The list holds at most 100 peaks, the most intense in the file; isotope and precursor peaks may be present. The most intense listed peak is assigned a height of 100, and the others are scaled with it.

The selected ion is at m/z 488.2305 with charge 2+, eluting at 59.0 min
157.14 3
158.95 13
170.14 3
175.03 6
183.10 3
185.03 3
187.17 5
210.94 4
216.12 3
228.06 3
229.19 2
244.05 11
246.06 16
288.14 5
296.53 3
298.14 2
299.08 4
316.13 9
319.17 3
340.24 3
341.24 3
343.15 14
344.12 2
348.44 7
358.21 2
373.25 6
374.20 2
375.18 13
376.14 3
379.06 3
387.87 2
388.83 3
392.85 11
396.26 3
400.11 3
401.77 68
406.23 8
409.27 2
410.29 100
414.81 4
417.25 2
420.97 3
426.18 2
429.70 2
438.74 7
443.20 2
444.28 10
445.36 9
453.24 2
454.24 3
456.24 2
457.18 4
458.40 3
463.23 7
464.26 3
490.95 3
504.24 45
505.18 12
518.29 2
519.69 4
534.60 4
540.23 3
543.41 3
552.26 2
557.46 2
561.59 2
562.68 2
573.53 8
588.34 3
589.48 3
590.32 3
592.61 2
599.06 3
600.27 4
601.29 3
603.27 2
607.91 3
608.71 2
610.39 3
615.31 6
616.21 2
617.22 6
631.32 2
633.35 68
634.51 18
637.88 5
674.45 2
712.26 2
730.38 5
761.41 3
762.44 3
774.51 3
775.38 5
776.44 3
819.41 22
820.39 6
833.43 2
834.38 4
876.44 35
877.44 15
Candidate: VGWEEEAR (very high, 99%)
Molecular formula: C42H62N12O15
Calculated mass: 974.4458 Da
Mass error: +0.7 ppm
Intensity explained: 54%
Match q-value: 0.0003
Precursor neutral mass: 974.446 Da
Residues whose order the peaks leave open: none
Peak annotations:
| m/z | ion |
|---|---|
| 158.95 | imm W |
| 175.03 | y1 |
| 246.06 | y2 |
| 343.15 | b3 |
| 358.21 | y3-NH3 |
| 375.18 | y3 |
| 376.14 | y3 13C |
| 410.29 | y6++ |
| 444.28 | a4 |
| 454.24 | b4-H2O |
| 504.24 | y4 |
| 505.18 | y4 13C |
| 615.31 | y5-H2O |
| 633.35 | y5 |
| 634.51 | y5 13C |
| 712.26 | b6-H2O |
| 730.38 | b6 |
| 819.41 | y6 |
| 820.39 | y6 13C |
| 876.44 | y7 |
| 877.44 | y7 13C |

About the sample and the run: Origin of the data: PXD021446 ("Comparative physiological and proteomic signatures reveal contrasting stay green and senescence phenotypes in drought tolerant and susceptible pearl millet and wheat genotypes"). The study covers Triticum aestivum and [Pennisetum] glaucum subsp. monodii. The sample: extract: total protein, SDS-PAGE pre-fractionated, in-gel tryptic digest. Digestion of the proteins employed trypsin. Precursors were fragmented using CID; instrument: LTQ Orbitrap Elite. Low-resolution MS/MS; allow 0.5 m/z on fragment masses.